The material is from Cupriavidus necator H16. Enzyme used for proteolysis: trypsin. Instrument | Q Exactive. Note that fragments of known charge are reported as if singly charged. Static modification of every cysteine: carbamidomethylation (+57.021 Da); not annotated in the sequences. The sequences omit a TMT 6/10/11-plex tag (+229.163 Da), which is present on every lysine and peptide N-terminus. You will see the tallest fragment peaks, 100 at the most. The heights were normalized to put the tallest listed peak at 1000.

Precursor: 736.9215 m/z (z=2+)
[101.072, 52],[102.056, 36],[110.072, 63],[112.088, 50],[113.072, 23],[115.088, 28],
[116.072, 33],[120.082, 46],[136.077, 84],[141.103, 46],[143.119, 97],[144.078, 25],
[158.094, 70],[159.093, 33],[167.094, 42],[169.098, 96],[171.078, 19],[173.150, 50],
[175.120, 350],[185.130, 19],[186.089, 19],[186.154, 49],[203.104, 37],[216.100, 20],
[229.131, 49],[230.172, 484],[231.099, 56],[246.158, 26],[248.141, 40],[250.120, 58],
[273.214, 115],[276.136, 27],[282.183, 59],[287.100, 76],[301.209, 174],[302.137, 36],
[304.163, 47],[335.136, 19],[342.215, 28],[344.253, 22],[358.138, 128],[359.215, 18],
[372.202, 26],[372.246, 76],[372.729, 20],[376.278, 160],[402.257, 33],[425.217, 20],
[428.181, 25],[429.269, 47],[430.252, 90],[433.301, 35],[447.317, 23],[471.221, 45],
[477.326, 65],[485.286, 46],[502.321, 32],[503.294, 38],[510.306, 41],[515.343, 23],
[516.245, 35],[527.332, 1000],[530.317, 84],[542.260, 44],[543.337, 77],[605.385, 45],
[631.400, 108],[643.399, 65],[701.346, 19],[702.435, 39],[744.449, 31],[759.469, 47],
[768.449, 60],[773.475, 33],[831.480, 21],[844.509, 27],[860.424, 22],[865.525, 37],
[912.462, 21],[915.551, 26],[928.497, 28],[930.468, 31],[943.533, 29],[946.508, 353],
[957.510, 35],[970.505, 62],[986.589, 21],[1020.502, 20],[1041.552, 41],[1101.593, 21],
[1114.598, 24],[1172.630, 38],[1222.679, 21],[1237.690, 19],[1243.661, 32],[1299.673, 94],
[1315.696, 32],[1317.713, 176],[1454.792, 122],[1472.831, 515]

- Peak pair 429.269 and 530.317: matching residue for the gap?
  The residue matching the gap of 101.048 is threonine (T), residue mass 101.048.

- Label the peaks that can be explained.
  175.120 y1
246.158 y2
527.332 y5
943.533 y9
1101.593 y11
1172.630 y12
301.209 b1
372.246 b2
429.269 b3
530.317 b4
643.399 b5
744.449 b6
831.480 b7
946.508 b8
1114.598 b10
158.094 y1-17
229.131 y2-17
342.215 y3-17
510.306 y5-17
928.497 b8-18
273.214 a1
344.253 a2
502.321 a4
1472.831 p
282.183 PAL internal
112.088 imm. R-17
230.172 whole tag

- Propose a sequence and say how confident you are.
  {"AAGTLTSDPALAR": "90%"}

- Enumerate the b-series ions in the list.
  b1, b2, b3, b4, b5, b6, b7, b8 and b10.

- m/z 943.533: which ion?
  Ion: y9. m/z: 943.533. Corresponds to the last 9 residues (LTSDPALAR), charge 1+.

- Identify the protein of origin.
  Hydroxypyruvate/pyruvate aldolase (H16_B1180, Q0K203), residues 210 to 222.

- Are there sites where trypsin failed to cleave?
  No site was missed.